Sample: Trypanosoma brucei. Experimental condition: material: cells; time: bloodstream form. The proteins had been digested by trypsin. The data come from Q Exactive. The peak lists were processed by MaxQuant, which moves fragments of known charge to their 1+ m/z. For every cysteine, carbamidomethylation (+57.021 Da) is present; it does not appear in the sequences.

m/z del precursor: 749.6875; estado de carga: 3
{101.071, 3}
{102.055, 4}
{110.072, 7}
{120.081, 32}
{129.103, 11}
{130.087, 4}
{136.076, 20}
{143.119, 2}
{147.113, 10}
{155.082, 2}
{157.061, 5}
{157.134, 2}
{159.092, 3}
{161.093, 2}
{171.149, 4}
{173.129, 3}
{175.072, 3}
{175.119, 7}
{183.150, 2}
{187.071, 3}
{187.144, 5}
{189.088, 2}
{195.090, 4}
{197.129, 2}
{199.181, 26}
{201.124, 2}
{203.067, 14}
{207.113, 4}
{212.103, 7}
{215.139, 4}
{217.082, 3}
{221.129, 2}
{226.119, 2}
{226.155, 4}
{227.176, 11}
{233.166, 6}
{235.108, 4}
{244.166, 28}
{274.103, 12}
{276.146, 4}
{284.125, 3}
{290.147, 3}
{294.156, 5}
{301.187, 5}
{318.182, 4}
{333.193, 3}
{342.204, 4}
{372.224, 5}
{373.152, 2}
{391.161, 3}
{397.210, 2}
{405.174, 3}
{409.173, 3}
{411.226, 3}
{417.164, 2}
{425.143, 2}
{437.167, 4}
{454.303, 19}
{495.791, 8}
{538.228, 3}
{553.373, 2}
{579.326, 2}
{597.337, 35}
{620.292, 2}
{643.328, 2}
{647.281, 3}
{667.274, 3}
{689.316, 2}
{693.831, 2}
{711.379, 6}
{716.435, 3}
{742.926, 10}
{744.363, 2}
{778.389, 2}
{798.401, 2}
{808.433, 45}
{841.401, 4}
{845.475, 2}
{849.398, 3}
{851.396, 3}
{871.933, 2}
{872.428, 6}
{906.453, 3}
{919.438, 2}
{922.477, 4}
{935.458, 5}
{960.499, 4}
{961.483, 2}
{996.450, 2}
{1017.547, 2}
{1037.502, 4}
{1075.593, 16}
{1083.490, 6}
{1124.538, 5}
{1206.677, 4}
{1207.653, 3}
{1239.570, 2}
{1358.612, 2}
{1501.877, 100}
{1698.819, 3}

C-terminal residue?
Lysine, K.

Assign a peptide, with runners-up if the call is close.
SDAYIGDHDLEADEYVPLPK
Posterior probability: 99%
Next best: none in contention

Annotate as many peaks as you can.
244.166 -> y2 | 136.076 -> immonium Y | 454.303 -> y4 | 203.067 -> b2 | 274.103 -> b3 | 129.103 -> y1-H2O | 147.113 -> y1 | 110.072 -> immonium H | 960.499 -> y8 | 130.087 -> y1-NH3 | 102.055 -> immonium E | 226.155 -> y2-H2O | 437.167 -> b4 | 175.072 -> a2 | 716.435 -> y6 | 849.398 -> y15++ | 409.173 -> a4 | 553.373 -> y5 | 845.475 -> y7

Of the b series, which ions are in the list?
b2, b3 and b4.